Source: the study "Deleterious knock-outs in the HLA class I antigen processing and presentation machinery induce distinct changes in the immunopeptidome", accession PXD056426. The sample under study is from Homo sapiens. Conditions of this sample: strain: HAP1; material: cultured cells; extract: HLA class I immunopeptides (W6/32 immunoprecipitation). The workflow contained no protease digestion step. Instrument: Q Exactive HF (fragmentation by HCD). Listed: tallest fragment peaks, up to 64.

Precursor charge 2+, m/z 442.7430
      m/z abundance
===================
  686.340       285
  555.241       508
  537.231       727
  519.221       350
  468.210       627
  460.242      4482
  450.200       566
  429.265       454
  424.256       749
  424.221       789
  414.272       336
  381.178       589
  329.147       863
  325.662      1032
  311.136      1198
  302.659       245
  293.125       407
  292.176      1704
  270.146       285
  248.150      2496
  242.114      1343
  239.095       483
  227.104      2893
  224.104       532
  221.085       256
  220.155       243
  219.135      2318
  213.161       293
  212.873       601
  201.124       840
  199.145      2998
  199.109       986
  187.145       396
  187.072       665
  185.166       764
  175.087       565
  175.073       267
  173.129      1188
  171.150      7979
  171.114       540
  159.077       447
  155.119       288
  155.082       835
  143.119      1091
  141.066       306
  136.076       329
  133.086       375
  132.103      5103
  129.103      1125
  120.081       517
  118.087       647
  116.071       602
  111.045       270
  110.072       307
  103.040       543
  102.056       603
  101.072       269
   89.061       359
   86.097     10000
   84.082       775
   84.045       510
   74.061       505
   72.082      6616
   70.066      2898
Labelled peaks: 132.10 = y1 +L, 219.14 = y2 +S, 460.24 = y5 +PGS, 686.34 = y7 +PE, 199.15 = b2 +VV, 201.12 = y2-18, 171.15 = a2, 155.08 = int PG, 175.07 = int SS, 199.11 = int PE-28, 224.10 = int PGS-18, 227.10 = int PE, 242.11 = int PGS, 329.15 = int PGSS, 381.18 = int PEPG, 468.21 = int PEPGS, 555.24 = int PEPGSS, 70.07 = imm(P), 72.08 = imm(V), 84.05 = imm(E-18), 86.10 = imm(L/I), 102.06 = imm(E)
Candidate: VVPEPGSSL
Certainty: very likely
Other contenders: none in contention
Mods: none; Theoretical neutral mass: 883.4651 Da; Bonds covered: 4 of 8; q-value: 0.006; Precursor neutral mass: 883.471 Da